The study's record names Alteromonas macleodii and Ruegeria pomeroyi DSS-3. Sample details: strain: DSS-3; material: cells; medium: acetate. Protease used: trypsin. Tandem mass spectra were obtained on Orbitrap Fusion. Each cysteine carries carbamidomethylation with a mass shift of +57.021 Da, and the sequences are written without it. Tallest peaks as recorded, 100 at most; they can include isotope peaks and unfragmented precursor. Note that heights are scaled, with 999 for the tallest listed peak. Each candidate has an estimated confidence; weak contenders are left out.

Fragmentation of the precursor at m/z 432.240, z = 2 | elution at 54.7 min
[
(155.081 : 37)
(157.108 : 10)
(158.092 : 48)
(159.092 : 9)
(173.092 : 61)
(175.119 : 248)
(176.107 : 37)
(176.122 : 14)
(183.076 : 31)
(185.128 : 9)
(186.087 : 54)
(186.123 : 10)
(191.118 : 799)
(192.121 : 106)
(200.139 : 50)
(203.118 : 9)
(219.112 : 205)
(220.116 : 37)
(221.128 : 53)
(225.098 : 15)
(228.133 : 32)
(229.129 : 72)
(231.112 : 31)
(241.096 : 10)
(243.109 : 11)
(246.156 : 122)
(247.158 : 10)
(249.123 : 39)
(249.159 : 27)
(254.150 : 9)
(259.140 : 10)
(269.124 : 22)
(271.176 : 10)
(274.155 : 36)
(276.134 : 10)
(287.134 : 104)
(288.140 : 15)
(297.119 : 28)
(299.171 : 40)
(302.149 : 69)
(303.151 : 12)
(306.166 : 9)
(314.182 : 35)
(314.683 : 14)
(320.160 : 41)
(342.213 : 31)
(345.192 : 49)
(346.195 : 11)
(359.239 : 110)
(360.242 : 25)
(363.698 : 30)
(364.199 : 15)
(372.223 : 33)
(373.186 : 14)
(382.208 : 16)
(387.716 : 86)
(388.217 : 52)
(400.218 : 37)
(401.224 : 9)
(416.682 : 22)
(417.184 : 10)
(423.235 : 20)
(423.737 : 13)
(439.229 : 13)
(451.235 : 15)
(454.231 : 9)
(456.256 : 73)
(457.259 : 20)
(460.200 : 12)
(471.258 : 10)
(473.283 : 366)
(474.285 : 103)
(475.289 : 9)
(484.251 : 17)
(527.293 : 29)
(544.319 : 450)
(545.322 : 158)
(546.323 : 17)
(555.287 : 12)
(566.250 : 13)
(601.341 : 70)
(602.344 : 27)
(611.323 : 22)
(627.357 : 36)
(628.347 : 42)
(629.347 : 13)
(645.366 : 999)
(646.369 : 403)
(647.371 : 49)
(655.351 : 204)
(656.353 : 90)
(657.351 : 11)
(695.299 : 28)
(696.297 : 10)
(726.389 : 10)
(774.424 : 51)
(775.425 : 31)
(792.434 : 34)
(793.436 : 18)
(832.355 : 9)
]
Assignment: AFTANIAR
Conf.: high
Modifications: none | Calculated mass: 862.4661 Da | Explained intensity: 85% | Bonds covered: 7 of 7 | From protein: Metallo-beta-lactamase family protein (SPO2760, Q5LPT9) | Residues: 100-107 | Taxon: Ruegeria pomeroyi
Interpreted peaks:
internal-TA-H2O: 155.081
y1-H2O: 157.108
y1-NH3: 158.092
internal-TA: 173.092
y1: 175.119
y1 isotope: 176.122
internal-IA: 185.128
internal-AN: 186.087
a2: 191.118
a2 isotope: 192.121
internal-NI-CO: 200.139
b2: 219.112
b2 isotope: 220.116
internal-FT-CO: 221.128
internal-NI: 228.133
y2-NH3: 229.129
internal-FT-H2O: 231.112
y2: 246.156
y2 isotope: 247.158
internal-FT: 249.123
internal-TAN-H2O: 269.124
internal-TAN: 287.134
internal-TAN isotope: 288.140
internal-ANI: 299.171
b3-H2O: 302.149
b3-H2O isotope: 303.151
y6-H2O 2+: 314.182
y6-H2O 2+ isotope: 314.683
b3: 320.160
y3-NH3: 342.213
y3: 359.239
y3 isotope: 360.242
b4-H2O: 373.186
y7-H2O 2+: 387.716
y7-H2O 2+ isotope: 388.217
internal-TANI: 400.218
internal-TANI isotope: 401.224
prec-H2O 2+: 423.235
prec-H2O 2+ isotope: 423.737
y4-NH3: 456.256
y4-NH3 isotope: 457.259
y4: 473.283
y4 isotope: 474.285
y4 2nd isotope: 475.289
y5-NH3: 527.293
y5: 544.319
y5 isotope: 545.322
y5 2nd isotope: 546.323
y6-H2O: 627.357
y6-NH3: 628.347
y6-NH3 isotope: 629.347
y6: 645.366
y6 isotope: 646.369
y6 2nd isotope: 647.371
y7-H2O: 774.424
y7-H2O isotope: 775.425
y7: 792.434
y7 isotope: 793.436